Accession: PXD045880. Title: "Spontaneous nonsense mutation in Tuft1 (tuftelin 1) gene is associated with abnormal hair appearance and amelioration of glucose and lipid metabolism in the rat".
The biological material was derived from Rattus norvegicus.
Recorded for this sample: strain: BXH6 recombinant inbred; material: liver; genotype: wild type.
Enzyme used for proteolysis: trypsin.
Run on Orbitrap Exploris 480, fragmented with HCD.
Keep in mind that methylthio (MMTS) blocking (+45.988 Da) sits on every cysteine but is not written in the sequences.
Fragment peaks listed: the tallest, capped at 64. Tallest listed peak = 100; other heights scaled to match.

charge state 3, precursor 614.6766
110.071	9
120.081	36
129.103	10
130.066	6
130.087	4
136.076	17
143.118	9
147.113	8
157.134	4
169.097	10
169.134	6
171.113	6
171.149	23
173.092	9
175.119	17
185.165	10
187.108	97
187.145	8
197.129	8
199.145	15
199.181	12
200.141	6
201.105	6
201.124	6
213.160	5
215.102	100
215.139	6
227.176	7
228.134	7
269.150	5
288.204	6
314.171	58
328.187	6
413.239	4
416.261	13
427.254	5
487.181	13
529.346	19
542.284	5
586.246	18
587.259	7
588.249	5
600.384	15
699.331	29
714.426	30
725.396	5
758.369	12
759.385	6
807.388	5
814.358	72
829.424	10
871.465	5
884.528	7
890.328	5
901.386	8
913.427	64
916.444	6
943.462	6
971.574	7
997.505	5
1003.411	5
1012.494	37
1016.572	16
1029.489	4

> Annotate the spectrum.
175.119 (y(1) +R); 288.204 (y(2) +L); 416.261 (y(3) +Q); 529.346 (y(4) +L); 600.384 (y(5) +A); 714.426 (y(6) +N); 884.528 (y(8) +GL); 971.574 (y(9) +S); 169.097 (b(2) +AP); 758.369 (b(7)); 871.465 (b(8) +I); 997.505 (b(10)-H2O); 136.076 (Y immonium)

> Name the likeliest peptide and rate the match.
APLPYSEISGLNALQLR
Estimated confidence: 99%
Alternatives: -
Further peaks fit a co-eluting peptide: DVVVDLVCYR, charge 2, m/z 613.80; its peaks: 215.102 (b(2)); 314.171 (b(3)); 413.239 (b(4)); 487.181 (y(3)); 586.246 (y(4)); 699.331 (y(5)); 814.358 (y(6)); 913.427 (y(7)); 1012.494 (y(8))